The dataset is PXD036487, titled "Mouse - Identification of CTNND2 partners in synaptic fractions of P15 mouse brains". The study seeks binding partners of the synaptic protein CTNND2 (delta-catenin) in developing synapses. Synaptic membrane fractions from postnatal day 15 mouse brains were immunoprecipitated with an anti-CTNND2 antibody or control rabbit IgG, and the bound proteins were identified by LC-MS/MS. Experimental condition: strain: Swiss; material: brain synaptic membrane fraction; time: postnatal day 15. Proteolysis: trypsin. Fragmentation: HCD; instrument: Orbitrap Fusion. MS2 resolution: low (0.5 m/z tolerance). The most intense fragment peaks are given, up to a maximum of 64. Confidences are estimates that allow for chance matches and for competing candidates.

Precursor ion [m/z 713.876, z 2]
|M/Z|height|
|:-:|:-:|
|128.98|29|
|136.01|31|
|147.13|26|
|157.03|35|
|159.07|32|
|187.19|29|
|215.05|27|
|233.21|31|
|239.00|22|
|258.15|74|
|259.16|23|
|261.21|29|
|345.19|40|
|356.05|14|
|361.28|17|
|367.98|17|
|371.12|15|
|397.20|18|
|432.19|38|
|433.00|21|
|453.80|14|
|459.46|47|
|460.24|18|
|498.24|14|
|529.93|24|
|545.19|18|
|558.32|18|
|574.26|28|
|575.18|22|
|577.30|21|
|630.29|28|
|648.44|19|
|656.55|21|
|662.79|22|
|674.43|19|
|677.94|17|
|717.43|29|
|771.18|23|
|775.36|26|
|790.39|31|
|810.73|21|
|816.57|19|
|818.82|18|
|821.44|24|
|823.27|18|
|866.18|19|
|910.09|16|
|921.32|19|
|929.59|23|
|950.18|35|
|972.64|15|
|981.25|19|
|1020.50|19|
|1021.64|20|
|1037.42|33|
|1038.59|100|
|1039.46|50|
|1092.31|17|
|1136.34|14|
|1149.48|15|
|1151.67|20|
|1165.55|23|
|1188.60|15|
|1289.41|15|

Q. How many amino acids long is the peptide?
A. A total of 12 residues.

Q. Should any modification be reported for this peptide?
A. No reportable modification.

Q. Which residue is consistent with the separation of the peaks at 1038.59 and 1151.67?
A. The spacing of 113.08 matches leucine or isoleucine (L/I), whose residue mass is 113.08.

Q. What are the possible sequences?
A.
* ISFEEFLTAIEK | 0.98

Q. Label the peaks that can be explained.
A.
y1	147.13
y6	674.43
y7	821.44
y8	950.18
b9	1038.59
b10	1151.67
y2-H2O	258.15
b9-H2O	1020.50
b9+i	1039.46